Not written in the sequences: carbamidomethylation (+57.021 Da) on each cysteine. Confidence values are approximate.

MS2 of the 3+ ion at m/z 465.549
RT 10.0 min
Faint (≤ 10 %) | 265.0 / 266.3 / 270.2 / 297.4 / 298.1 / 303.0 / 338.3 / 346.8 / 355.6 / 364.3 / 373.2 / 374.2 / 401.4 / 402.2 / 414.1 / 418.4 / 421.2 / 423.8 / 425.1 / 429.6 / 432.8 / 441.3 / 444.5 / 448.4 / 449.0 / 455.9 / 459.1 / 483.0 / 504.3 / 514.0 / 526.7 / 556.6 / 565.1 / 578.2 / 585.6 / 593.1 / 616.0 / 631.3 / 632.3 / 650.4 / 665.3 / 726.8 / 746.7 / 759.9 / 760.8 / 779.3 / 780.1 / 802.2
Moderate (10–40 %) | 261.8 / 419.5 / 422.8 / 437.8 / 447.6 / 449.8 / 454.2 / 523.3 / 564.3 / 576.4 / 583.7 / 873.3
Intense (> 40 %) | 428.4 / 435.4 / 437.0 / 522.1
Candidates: {"SERNEEGAPSYR": "99%"}
PTMs: none | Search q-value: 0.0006 | Source protein: Cell division protein SepF (sepF, A0A2T5IR44) | Location: 35-46 | Taxon: Trichococcus patagoniensis | Residues the ladder does not order: S1-E5, E6-G7, S10-R12
Fragment annotation: 437.0 = b8(2+); 522.1 = y4; 428.4 = b8-18(2+); 261.8 = y4(2+); 873.3 = b8; 523.3 = y4 13C; 459.1 = a4; 802.2 = b7; 425.1 = y3; 593.1 = y5; 779.3 = y7; 616.0 = b5

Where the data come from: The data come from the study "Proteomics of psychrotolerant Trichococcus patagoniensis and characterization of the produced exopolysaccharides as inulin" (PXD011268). Species sampled: Trichococcus patagoniensis. Conditions of this sample: strain: DSM 18806T; material: cells; treatment: growth at 30 °C; extract: French press lysate, in-gel tryptic digest; fraction: gel slice d. Proteins were proteolysed with trypsin. The mass spectrometer used was LTQ Orbitrap, with CID as the fragmentation method. Expect fragment mass errors of up to 0.5 m/z.